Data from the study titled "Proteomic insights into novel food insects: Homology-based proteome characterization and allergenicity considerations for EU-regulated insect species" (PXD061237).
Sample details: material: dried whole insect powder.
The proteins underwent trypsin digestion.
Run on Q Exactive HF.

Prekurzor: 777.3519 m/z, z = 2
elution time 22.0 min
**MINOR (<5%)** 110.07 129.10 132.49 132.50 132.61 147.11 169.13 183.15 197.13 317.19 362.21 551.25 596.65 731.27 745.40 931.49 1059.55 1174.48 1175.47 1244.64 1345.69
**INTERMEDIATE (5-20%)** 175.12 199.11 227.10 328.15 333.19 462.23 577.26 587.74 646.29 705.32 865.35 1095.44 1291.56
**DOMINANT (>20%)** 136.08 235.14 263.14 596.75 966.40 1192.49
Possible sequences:
1. YVVPETC(+57.02)QDESAR	99%
Mods: carbamidomethylation on C7; Elemental formula: C64H100N18O25S; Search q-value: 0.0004; Protein: Vitellogenin A (VgA, A0A1L5LBJ0); Residues: 1179-1191; Order not fixed by the main ion series: Y1-V2, S11-A12
Marked peaks: 136.08 -> Y immonium; 169.13 -> int(VP-CO); 175.12 -> y1; 197.13 -> int(VP); 199.11 -> int(PE-CO); 227.10 -> int(PE); 235.14 -> a2; 263.14 -> b2; 328.15 -> int(PET); 333.19 -> y3; 362.21 -> b3; 462.23 -> y4; 577.26 -> y5; 587.74 -> y10-H2O++; 596.75 -> y10++; 646.29 -> y11++; 705.32 -> y6; 731.27 -> int(PETC(+57.02)QD); 865.35 -> y7; 966.40 -> y8; 1095.44 -> y9; 1174.48 -> y10-H2O; 1175.47 -> y10-NH3; 1192.49 -> y10; 1291.56 -> y11